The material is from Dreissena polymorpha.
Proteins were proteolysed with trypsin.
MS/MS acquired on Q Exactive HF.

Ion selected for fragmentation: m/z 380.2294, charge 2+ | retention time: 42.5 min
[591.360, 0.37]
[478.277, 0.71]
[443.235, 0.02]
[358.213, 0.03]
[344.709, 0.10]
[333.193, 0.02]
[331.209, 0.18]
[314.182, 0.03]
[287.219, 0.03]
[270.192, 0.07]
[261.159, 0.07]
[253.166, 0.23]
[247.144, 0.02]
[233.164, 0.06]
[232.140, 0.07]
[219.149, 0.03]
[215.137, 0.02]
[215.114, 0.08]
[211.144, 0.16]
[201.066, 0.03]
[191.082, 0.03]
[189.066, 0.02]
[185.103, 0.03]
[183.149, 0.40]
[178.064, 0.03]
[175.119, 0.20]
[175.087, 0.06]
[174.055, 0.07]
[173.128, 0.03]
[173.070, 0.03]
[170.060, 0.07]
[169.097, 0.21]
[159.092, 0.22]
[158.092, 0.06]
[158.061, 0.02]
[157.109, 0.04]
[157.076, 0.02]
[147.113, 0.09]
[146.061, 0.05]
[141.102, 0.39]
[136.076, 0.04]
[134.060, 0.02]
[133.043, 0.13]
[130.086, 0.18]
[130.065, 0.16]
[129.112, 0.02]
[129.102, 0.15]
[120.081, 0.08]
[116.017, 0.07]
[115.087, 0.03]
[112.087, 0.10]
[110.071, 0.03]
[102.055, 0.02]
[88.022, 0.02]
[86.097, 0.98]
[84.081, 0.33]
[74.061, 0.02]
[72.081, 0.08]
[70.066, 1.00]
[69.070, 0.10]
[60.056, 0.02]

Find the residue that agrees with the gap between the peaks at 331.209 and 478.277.
A difference of 147.068 is observed; it matches phenylalanine (F), residue mass 147.068.

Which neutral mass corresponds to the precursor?
A neutral mass of 758.444 Da follows from (m/z − 1.00728) × 2.

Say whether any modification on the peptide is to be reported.
No, none to report.

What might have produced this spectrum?
APLFVGR, near certain, 99%

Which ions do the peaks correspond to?
175.119: y1+, 232.140: y2+, 331.209: y3+, 478.277: y4+, 591.360: y5+, 344.709: y6++, 169.097: b2+, 157.109: y1-H2O+, 158.092: y1-NH3+, 215.114: y2-NH3+, 314.182: y3-NH3+, 141.102: a2+, 183.149: internal PL-CO, 211.144: internal PL, 219.149: internal FV-CO, 233.164: internal LF-CO, 247.144: internal FV, 261.159: internal LF, 358.213: internal PLF, 70.066: Imm-P, 72.081: Imm-V, 86.097: Imm-L/I, 112.087: Imm-R-NH3, 120.081: Imm-F, 129.112: Imm-R